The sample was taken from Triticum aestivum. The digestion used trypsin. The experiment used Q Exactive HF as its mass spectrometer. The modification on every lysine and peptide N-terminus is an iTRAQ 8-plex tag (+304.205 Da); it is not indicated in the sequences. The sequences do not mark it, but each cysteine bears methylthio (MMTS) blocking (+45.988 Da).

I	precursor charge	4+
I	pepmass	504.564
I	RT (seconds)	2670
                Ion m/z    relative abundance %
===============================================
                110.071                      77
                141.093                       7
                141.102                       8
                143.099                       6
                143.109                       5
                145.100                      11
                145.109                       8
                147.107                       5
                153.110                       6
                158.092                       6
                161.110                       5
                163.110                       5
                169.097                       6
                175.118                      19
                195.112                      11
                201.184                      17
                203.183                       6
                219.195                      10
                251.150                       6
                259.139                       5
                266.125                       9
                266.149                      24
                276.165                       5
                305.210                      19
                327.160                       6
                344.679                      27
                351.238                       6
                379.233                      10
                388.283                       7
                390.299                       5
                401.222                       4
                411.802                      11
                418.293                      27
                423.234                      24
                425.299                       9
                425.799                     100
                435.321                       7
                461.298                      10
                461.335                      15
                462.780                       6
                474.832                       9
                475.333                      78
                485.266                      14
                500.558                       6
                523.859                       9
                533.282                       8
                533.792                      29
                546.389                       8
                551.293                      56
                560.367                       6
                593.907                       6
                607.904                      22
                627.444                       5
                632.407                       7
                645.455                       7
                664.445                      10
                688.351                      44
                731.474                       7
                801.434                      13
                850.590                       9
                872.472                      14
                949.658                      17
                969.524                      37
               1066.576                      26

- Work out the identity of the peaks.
  175.12  y1 +R
276.17  y2 +T
423.23  y3 +F
551.29  y4 +Q
688.35  y5 +H
344.68  y5^2
801.43  y6 +L
401.22  y6^2
872.47  y7 +A
969.52  y8 +P
485.27  y8^2
1066.58  y9 +P
533.79  y9^2
418.29  b1 +L
850.59  b2 +K
425.80  b2^2
949.66  b3 +V
475.33  b3^2
523.86  b4^2 +P
607.90  b6^2 +PA
664.45  b7^2 +L
158.09  y1-17
259.14  y2-17
533.28  y4-18
390.30  a1
141.10  PA-28 internal
169.10  PA internal
195.11  PP internal
251.15  LH internal
266.13  HQ internal
266.15  PPA internal
379.23  PPAL internal
110.07  immonium H
305.21  intact tag

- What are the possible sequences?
  LKVPPALHQFTR, 0.99

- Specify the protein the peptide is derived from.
  60S ribosomal protein L7a (CFC21_066623, A0A9R1H6G3), residues 68 to 79; the same sequence is also encoded elsewhere (other genes: 4).